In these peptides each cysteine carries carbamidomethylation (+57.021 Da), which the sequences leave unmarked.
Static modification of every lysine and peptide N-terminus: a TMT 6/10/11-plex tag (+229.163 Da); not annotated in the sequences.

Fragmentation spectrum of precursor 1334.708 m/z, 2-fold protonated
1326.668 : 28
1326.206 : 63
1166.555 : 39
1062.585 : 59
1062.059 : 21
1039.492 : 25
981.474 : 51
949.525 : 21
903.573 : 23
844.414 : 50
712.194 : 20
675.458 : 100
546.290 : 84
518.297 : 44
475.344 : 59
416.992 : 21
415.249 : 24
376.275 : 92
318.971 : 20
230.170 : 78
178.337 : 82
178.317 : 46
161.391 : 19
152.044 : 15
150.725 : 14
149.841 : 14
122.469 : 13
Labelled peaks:
675.458,y4+
376.275,y1+
546.290,b4+
230.170,intact tag
1326.206,p-NH3++
475.344,y2+
981.474,b8+
844.414,b7+
518.297,a4+
1166.555,b10+
1039.492,b18-NH3++
415.249,b3+
903.573,y6+
1062.059,y17++
Suggested sequence: GAGMP[+15.9949]GQHGQITQQELDTVVK (confidence 0.70) / GAGM[+15.9949]PGQHGQITQQELDTVVK (confidence 0.20)
The site of the modification is ambiguous.
From protein: Protein ERGIC-53 (LMAN1, P49257); Position in protein: 374-394; Taxon: Homo sapiens; Observed mass: 2667.401 Da

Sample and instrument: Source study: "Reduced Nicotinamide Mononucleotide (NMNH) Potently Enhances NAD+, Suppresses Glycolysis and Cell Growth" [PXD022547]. The analysed material came from Homo sapiens. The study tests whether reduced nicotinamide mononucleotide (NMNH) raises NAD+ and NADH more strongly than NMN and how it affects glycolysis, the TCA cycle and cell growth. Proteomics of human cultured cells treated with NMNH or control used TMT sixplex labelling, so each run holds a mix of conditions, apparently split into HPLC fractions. Sample details: material: cultured cells. The enzyme used for digestion was trypsin. Instrument: Orbitrap Fusion Lumos, HCD.